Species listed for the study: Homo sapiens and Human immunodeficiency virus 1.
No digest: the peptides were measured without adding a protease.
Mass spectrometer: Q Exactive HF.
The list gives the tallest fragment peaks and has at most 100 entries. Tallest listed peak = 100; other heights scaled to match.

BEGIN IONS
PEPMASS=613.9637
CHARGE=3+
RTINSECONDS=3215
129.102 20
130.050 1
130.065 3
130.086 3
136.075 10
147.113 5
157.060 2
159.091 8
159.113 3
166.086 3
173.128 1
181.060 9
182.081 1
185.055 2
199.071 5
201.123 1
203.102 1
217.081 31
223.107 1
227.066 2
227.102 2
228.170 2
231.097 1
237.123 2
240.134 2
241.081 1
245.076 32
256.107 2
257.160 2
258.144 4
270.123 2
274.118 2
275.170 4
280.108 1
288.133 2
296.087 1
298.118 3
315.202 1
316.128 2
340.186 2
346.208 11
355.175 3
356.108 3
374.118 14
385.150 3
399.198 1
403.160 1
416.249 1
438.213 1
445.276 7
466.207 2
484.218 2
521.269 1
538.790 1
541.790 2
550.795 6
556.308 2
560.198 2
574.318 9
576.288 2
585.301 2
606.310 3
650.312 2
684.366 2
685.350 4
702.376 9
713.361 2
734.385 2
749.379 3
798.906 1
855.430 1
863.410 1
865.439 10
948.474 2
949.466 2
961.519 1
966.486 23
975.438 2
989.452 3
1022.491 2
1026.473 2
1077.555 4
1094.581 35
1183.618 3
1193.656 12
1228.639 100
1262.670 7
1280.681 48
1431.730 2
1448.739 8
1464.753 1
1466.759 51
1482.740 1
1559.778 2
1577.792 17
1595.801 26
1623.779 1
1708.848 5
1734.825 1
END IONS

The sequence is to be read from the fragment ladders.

A neutral mass of 1838.869 Da follows from the precursor at m/z 613.9637 with charge 3+.

The y ladder begins at 19.018 (water plus a proton) and is read from the C-terminus:
y1 147.113: +128.095 = K
y2 275.170: +128.057 = Q
y3 346.208: +71.038 = A
y4 445.276: +99.068 = V
y5 574.318: +129.042 = E
y6 702.376: +128.058 = Q
y7 865.439: +163.063 = Y
y8 966.486: +101.047 = T
y9 1094.581: +128.095 = K
y10 1193.656: +99.075 = V
y11 1280.681: +87.025 = S
y12 1466.759: +186.078 = W
y13 1595.801: +129.042 = E
Delta (MH+ - last y): 244.08 = maybe D + E, or M(+15.99) + P; order not shown

b ladder from the N-terminus, baseline proton = 1.007:
b2 245.076: +244.069 = maybe D + E, or M(+15.99) + P; order not shown
b3 374.118: +129.042 = E
b4 560.198: +186.080 = W
b? 975.438: +415.240 = a stretch of undetermined residues

Reading, N- to C-terminus: (244.069 Da)EWSVKTYQEVAQK (unresolved stretches are given as masses).

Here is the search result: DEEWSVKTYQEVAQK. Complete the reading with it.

- DE: calculated 244.070, observed 244.069
Its calculated mass is 1838.869 Da, and the precursor gives 1838.869.

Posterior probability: 99%
Identified fragments:
y12 1466.759
y11 1280.681
y9 1094.581
b2 245.076
a2 217.081
y13 1595.801
y8 966.486
y1-H2O 129.102
y13-H2O 1577.792
b3 374.118
y10 1193.656
y3 346.208
imm(Y) 136.075
y7 865.439
y5 574.318
y6 702.376
y12-H2O 1448.739
imm(W) 159.091
y4 445.276
y11-H2O 1262.670
y1 147.113
y2-NH3 258.144
y6-NH3 685.350
y9-NH3 1077.555
y2 275.170
b3-H2O 356.108
int EW-H2O 298.118
y1-NH3 130.086
int EWS-H2O 385.150
y6-H2O 684.366
y2-H2O 257.160
y8-NH3 949.466
int WS-H2O 256.107
y8-H2O 948.474
int EW-CO 288.133
int VK 228.170
b8 975.438
b4 560.198
b2-H2O 227.066
int EW 316.128
int WS 274.118
y5-H2O 556.308
int SVKT 416.249
y9-H2O²⁺ 538.790
int EWS 403.160
int KTYQ 521.269
int SVK 315.202